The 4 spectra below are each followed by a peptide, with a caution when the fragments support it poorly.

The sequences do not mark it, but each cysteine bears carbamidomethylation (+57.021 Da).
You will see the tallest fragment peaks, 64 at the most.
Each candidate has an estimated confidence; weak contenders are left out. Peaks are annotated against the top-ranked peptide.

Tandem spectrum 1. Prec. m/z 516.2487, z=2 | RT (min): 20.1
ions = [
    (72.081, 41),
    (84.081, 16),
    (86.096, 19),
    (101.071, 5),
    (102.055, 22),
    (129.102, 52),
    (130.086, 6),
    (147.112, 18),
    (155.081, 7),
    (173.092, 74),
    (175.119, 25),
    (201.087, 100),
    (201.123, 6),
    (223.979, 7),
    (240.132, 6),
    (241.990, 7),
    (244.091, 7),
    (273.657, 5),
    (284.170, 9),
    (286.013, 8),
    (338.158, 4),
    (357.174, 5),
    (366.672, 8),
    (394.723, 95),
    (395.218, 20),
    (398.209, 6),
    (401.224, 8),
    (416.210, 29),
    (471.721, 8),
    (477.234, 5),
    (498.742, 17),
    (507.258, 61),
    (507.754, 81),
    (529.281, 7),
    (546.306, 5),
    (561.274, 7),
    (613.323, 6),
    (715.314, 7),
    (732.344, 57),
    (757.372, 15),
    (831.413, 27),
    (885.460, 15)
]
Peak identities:
y1 +K	147.112
y2 +H	284.170
y3 +N	398.209
y4 +Y	561.274
y5²⁺ +N	338.158
y6 +G	732.344
y6²⁺	366.672
y7 +V	831.413
y7²⁺	416.210
b2 +AE	201.087
b4 +VG	357.174
y1-H2O	129.102
y1-NH3	130.086
y6-NH3	715.314
y8-H2O²⁺	471.721
a2	173.092
immonium V	72.081
immonium K-NH3	84.081
immonium E	102.055
First choice: AEVGNYNHK
Match probability: 0.99
Also possible: none close

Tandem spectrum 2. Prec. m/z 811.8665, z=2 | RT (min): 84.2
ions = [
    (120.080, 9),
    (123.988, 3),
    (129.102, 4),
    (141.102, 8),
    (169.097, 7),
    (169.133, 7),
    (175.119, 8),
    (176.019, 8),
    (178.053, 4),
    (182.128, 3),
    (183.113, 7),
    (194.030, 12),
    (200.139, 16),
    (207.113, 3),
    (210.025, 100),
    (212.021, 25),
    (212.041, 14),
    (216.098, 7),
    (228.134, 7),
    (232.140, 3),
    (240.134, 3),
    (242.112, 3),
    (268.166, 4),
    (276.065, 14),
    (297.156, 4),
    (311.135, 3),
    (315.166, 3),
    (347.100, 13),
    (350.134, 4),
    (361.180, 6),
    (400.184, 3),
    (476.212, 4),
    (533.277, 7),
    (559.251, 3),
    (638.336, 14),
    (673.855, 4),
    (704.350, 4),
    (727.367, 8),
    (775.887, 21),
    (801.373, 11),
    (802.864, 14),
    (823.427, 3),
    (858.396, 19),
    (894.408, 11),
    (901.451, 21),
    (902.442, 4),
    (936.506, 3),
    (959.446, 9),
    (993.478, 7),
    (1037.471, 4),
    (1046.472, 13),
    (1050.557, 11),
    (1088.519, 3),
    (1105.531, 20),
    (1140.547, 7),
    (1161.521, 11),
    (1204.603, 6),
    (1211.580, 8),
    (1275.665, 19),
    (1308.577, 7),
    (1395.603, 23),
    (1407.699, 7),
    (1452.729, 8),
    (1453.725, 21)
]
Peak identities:
y1 +R	175.119
y2 +G	232.140
y3 +E	361.180
y4 +D	476.212
y7 +PLD	801.373
y8 +G	858.396
y9 +T	959.446
y10 +S	1046.472
y12 +FD	1308.577
y13 +S	1395.603
b2 +QV	228.134
b3 +S	315.166
b3-H2O	297.156
b5-H2O	559.251
a2	200.139
parent-H2O²⁺	802.864
GPL internal	268.166
SFD internal	350.134
immonium F	120.080
First choice: QVSFDSTGPLDDEGR
Match probability: 0.50
Also possible: QVSFDSTGPIDDEGR - 0.50

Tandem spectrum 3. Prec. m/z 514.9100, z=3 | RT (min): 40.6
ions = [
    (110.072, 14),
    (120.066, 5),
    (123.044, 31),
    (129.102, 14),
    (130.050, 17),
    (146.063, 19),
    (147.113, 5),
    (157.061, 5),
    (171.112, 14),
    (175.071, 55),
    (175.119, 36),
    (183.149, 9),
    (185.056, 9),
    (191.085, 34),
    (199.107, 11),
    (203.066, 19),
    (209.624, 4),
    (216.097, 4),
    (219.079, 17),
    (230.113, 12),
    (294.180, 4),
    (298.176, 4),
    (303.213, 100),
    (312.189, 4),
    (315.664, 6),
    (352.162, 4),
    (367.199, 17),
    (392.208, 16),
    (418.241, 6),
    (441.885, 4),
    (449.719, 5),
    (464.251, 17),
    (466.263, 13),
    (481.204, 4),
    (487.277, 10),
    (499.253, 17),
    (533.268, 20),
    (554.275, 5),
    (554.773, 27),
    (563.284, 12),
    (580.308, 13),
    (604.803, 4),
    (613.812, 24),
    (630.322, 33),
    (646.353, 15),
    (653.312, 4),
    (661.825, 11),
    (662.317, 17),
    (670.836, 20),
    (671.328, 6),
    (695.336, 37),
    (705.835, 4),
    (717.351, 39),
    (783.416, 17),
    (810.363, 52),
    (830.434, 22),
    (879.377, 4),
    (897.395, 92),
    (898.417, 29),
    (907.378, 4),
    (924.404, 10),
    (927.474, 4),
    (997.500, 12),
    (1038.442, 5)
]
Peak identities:
y1 +R	175.119
y2 +K	303.213
y3 +D	418.241
y3²⁺	209.624
y4 +D	533.268
y5 +I	646.353
y6 +H	783.416
y6²⁺	392.208
y7²⁺ +D	449.719
y8 +V	997.500
y8²⁺	499.253
y9²⁺ +Q	563.284
y10²⁺ +T	613.812
y11²⁺ +N	670.836
b2 +DS	203.066
y9-H2O²⁺	554.275
y9-NH3²⁺	554.773
y10-H2O²⁺	604.803
y11-H2O²⁺	661.825
y11-NH3²⁺	662.317
y12-NH3²⁺	705.835
b2-H2O	185.056
a2	175.071
NT internal	216.097
TQ internal	230.113
VDH internal	352.162
DHID internal	481.204
immonium H	110.072
First choice: DSNTQVDHIDDKR
Match probability: 0.99
Also possible: none close

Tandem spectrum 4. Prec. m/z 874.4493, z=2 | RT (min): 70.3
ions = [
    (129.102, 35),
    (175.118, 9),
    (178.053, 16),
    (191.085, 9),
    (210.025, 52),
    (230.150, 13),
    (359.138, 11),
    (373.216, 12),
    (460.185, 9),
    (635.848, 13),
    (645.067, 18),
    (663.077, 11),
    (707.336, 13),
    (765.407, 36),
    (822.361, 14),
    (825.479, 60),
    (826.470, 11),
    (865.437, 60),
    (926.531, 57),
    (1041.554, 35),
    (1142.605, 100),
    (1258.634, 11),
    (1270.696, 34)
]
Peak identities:
y1 +R	175.118
y3 +TP	373.216
y7	825.479
y8 +T	926.531
y9 +D	1041.554
y10 +T	1142.605
y11 +K	1270.696
y11²⁺	635.848
y14²⁺ +TGT	765.407
b7	707.336
b8 +D	822.361
b4-H2O	359.138
b5-H2O	460.185
a2	191.085
parent-H2O²⁺	865.437
TK internal	230.150
First choice: SMTGTKTDTPILETPR
Match probability: 0.99
Also possible: none close

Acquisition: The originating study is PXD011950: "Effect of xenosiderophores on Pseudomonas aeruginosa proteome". Organism(s): Pseudomonas aeruginosa PAO1. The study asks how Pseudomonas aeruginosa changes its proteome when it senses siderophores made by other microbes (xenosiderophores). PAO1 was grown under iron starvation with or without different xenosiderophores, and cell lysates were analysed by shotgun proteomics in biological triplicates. Experimental condition: strain: PAO1; material: cell lysate; medium: iron-starvation medium. Cleaved with trypsin. Measured on Q Exactive.